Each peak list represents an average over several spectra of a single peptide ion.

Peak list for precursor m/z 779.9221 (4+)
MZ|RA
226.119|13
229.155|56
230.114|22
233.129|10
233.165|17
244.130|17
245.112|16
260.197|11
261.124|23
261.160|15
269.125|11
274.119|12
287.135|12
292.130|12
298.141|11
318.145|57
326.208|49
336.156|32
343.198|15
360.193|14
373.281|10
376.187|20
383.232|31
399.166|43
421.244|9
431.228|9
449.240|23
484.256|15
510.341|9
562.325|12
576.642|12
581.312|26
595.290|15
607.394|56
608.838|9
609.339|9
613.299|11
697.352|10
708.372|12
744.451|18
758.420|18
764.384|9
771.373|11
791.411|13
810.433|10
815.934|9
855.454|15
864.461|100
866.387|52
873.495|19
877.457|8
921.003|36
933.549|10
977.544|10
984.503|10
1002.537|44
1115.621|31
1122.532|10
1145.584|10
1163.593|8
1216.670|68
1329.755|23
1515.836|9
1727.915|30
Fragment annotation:
* 230.114 = int. TQ
* 233.165 = int. FL-28
* 260.197 = y2
* 261.160 = int. FL
* 269.125 = int. GTQ-18
* 287.135 = int. GTQ
* 318.145 = b3-18
* 336.156 = b3
* 343.198 = int. TQI
* 373.281 = y3
* 399.166 = int. PDW
* 421.244 = a4
* 431.228 = b4-18
* 449.240 = b4
* 510.341 = y4
* 562.325 = b5
* 576.642 = y14^3
* 607.394 = y5
* 608.838 = y10^2
* 609.339 = y10^2 iso1
* 613.299 = int. PDWLT
* 744.451 = y6
* 758.420 = y12^2
* 764.384 = b7
* 815.934 = y13^2
* 864.461 = y14^2
* 873.495 = y7
* 921.003 = y15^2
* 977.544 = y16^2
* 1002.537 = y8
* 1115.621 = y9
* 1145.584 = b11-18
* 1163.593 = b11
* 1216.670 = y10
* 1329.755 = y11
* 1515.836 = y12
* 1727.915 = y14
Rank 1: STFLLDSLGTQILPDWLTIEEHPHLLK
How sure: high, 99%
Could also be: none found
Intensity explained: 63%
Cleavages seen: 19 of 26

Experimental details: The sample was prepared from Escherichia coli. Spectra were acquired by HCD fragmentation.